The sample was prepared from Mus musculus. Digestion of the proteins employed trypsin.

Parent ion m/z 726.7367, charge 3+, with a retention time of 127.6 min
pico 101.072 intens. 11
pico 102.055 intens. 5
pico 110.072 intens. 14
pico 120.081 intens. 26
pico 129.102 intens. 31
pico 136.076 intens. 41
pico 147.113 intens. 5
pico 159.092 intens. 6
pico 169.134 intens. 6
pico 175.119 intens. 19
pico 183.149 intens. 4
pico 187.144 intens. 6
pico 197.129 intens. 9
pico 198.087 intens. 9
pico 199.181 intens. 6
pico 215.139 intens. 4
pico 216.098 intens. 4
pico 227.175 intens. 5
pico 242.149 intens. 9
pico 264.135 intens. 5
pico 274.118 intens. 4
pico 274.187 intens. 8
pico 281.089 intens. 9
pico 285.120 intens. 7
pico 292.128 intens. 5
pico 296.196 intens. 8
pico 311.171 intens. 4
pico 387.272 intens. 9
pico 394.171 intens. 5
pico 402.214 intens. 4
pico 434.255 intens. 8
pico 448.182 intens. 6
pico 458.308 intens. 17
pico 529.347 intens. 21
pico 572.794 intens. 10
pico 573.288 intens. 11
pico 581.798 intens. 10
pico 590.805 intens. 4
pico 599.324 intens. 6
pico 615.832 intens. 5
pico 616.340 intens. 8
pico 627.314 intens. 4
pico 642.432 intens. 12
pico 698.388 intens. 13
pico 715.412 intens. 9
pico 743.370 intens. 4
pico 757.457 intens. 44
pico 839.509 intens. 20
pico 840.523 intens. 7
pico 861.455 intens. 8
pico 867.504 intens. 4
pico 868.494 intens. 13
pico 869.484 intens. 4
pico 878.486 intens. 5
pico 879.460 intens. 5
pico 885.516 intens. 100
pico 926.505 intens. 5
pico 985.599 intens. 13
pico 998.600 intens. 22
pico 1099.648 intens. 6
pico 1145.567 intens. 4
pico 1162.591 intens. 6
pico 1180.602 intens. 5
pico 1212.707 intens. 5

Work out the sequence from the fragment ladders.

The precursor at m/z 726.7367 with charge 3+ has a neutral mass of 2177.188 Da.

We read the y series from the C-terminus, starting from water plus a proton (19.018):
y1 175.119: +156.101 = R
y2 274.187: +99.068 = V
y3 387.272: +113.085 = L/I
y4 458.308: +71.036 = A
y5 529.347: +71.039 = A
y6 642.432: +113.085 = L/I
y7 757.457: +115.025 = perhaps D
y8 885.516: +128.059 = Q
y9 998.600: +113.084 = L/I
y10 1099.648: +101.048 = T
From the final y ion to the whole peptide (MH+): 1078.55 = residues left unassigned

For the b series, read from the N-terminus and start from a proton (1.007):
b2 292.128: +291.121 = a gap (could be Q + Y, in either order)
b? 616.340: +324.212 = residues left unassigned
b? 715.412: +99.072 = V
b? 878.486: +163.074 = Y
b? 1180.602: +302.116 = residues left unassigned

From b 878.486, y 1099.648 and the neutral mass: 201.07 = a gap (could be N + S, in either order)

Together the steps give {291.121}{324.212}VY{201.07}TLQ{115.025}LAALVR, with each open stretch written as its mass. Any L could be I.

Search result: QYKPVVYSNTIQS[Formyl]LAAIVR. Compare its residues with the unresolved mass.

QY accounts for the 291.121 gap (calc. 291.122).
KPV accounts for the 324.212 gap (calc. 324.216).
SN accounts for the 201.07 gap (calc. 201.075).
S[Formyl] accounts for the 115.025 gap (calc. 115.027).
The peptide's calculated mass is 2177.184 Da.

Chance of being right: 90%
Peak annotations: 101.072 -> a1, 136.076 -> imm(Y), 169.134 -> internal-PV-CO, 175.119 -> y1, 187.144 -> internal-TI-CO, 197.129 -> internal-PV, 198.087 -> internal-NT-H2O, 215.139 -> internal-TI, 216.098 -> internal-NT, 242.149 -> internal-IQ, 264.135 -> a2, 274.118 -> b2-H2O, 274.187 -> y2, 292.128 -> b2, 296.196 -> internal-PVV, 387.272 -> y3, 402.214 -> b3-H2O, 434.255 -> y8-H2O 2+, 458.308 -> y4, 529.347 -> y5, 581.798 -> b10-H2O 2+, 590.805 -> b10 2+, 599.324 -> b5-NH3, 616.340 -> b5, 642.432 -> y6, 698.388 -> b6-NH3, 715.412 -> b6, 757.457 -> y7, 861.455 -> b7-NH3, 867.504 -> y8-H2O, 868.494 -> y8-NH3, 878.486 -> b7, 885.516 -> y8, 998.600 -> y9, 1099.648 -> y10, 1162.591 -> b10-H2O, 1180.602 -> b10